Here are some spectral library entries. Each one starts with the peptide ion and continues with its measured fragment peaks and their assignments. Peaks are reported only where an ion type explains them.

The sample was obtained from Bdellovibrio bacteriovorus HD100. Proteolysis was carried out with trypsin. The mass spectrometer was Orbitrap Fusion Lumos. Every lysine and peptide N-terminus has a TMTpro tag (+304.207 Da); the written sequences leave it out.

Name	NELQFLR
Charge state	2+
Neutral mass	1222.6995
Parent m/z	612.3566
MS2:
175.118	0.789 [y1]
271.176	0.154 [y2-NH3]
305.213	0.281 [tag ion]
389.218	0.095 [internal LQF]
418.244	0.217 [y3-NH3]
419.256	0.254 [b1]
435.270	0.166 [y3]
520.304	0.169 [a2]
546.304	0.112 [y4-NH3]
548.299	1.000 [b2]
563.331	0.064 [y4]
603.842	0.157 [prec-NH3 2+]
633.385	0.095 [a3]
661.382	0.702 [b3]
676.414	0.766 [y5]
761.448	0.129 [a4]
789.440	0.946 [b4]
805.459	0.187 [y6]
908.514	0.179 [a5]
936.510	0.527 [b5]
END
Chance of being right: 0.99

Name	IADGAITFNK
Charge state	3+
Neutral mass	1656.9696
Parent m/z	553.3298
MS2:
120.081	0.308 [Imm-F]
305.214	0.307 [tag ion]
407.243	0.080 [y4 2+]
418.297	0.268 [b1]
451.319	0.485 [y1]
489.335	0.134 [b2]
548.336	0.130 [y2-NH3]
565.362	0.666 [y2]
604.362	0.201 [b3]
661.382	0.649 [b4]
704.428	0.253 [a5]
712.434	0.215 [y3]
732.420	1.000 [b5]
813.478	0.179 [y4]
845.505	0.126 [b6]
928.537	0.152 [b7-H2O]
END
Chance of being right: 0.99

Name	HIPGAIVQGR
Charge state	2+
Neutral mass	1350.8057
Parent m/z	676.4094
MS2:
232.139	0.024 [y2]
305.215	0.091 [tag ion]
339.202	0.076 [internal IPGA]
343.173	0.032 [y3-NH3]
390.738	0.126 [b5 2+]
414.278	0.164 [a1]
438.271	0.041 [b6-H2O 2+]
442.236	0.035 [y4-NH3]
442.273	0.621 [b1]
447.281	0.091 [b6 2+]
527.361	0.113 [a2]
555.357	0.342 [b2]
566.330	0.033 [internal PGAIVQ]
700.411	0.032 [y7]
709.425	0.028 [b4]
780.438	0.140 [y8-NH3]
797.462	1.000 [y8]
910.546	0.264 [y9]
END
Chance of being right: 0.99